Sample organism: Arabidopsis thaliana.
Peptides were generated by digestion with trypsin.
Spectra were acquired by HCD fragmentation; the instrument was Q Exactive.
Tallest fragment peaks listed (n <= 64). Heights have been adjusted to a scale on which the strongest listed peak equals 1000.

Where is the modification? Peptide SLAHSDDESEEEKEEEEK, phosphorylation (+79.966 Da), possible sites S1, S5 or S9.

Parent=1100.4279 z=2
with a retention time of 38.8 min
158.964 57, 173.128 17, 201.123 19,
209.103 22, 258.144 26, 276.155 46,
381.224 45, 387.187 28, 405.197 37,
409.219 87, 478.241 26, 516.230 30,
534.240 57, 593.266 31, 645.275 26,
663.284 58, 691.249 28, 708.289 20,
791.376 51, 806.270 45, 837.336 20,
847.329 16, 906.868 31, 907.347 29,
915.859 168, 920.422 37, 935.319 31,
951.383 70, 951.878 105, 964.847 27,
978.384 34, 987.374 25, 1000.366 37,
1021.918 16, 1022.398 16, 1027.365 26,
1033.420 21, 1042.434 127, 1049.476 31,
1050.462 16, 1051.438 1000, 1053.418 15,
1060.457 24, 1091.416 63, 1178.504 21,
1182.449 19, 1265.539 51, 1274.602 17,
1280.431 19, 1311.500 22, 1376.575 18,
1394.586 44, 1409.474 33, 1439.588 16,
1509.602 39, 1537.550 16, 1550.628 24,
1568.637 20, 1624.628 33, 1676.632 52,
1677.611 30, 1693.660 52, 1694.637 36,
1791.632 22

When tested against b4 at 409.219, y15(2+) at 964.847 and y16(2+) at 1000.366, the placement at S5 holds and the placement at S1 does not. Ion(s) b7 at 806.270, y10 at 1265.539 and y11 at 1394.586: match for S5, no match for S9. S5 bears the modification, and the peptide is SLAHS[Phospho]DDESEEEKEEEEK.

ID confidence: secure
Ions assigned: [(1051.438, "prec-98(2+)"), (915.859, "y15-98(2+)"), (951.878, "y16-98(2+) 13C"), (409.219, "b4"), (951.383, "y16-98(2+)"), (1091.416, "prec-18(2+)"), (663.284, "y5"), (534.240, "y4"), (1693.660, "y14-98"), (791.376, "y6"), (1265.539, "y10"), (276.155, "y2"), (381.224, "a4"), (806.270, "b7"), (1394.586, "y11"), (1509.602, "y12"), (920.422, "y7"), (1000.366, "y16(2+)"), (405.197, "y3"), (978.384, "b17-98(2+)"), (1624.628, "y13"), (1409.474, "b12"), (935.319, "b8"), (593.266, "b6-98"), (516.230, "y4-18"), (691.249, "b6"), (387.187, "y3-18"), (964.847, "y15(2+)"), (1027.365, "b17(2+)"), (258.144, "y2-18"), (478.241, "b5-98"), (645.275, "y5-18"), (209.103, "internal AH"), (1311.500, "b12-98"), (1791.632, "y14"), (1178.504, "y9"), (708.289, "b7-98"), (837.336, "b8-98"), (1568.637, "b14-98"), (201.123, "b2"), (1280.431, "b11"), (1182.449, "b11-98"), (1376.575, "y11-18"), (173.128, "a2"), (847.329, "y14-98(2+)"), (1439.588, "b13-98"), (1053.418, "b10-98")]